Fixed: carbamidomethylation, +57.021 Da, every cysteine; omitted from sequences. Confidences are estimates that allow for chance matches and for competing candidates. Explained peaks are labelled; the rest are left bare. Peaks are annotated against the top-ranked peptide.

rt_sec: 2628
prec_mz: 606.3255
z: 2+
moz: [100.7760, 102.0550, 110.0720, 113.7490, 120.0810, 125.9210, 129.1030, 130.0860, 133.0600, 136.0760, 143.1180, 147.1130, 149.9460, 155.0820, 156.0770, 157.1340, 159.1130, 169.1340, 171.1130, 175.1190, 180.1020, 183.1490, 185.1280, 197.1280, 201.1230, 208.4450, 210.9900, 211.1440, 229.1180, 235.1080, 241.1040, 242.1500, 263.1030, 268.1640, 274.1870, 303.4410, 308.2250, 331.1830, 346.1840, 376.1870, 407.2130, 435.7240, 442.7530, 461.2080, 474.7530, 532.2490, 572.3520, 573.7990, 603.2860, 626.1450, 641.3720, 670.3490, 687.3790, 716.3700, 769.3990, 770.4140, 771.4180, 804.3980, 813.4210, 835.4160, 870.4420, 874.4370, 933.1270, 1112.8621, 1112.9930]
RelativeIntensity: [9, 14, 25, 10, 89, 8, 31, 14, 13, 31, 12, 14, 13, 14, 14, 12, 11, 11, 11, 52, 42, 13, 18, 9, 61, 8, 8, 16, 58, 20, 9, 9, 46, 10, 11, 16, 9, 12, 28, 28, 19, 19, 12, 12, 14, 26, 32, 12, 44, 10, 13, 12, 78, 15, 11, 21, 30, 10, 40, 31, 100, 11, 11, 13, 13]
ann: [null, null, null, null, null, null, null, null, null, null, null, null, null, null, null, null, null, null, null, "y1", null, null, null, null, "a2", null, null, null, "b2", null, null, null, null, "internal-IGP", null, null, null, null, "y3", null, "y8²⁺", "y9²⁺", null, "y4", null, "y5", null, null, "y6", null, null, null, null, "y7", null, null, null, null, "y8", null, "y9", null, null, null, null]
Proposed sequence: DLIGPLAADGNR
Assignment confidence: 99%
Alternatives: none found
Modified residues: none
Precursor mass error: +4.8 ppm
Explained intensity: 33%
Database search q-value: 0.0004
Organism: Mycobacterium tuberculosis
Precursor neutral mass: 1210.636 Da

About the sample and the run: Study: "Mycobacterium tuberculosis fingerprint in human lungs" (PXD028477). Species listed for the study: Homo sapiens and Mycobacterium tuberculosis H37Rv. Experimental condition: material: exhaled breath condensate; extract: total protein, trypsin digest. Cleavage enzyme: trypsin. The data come from Q Exactive HF-X.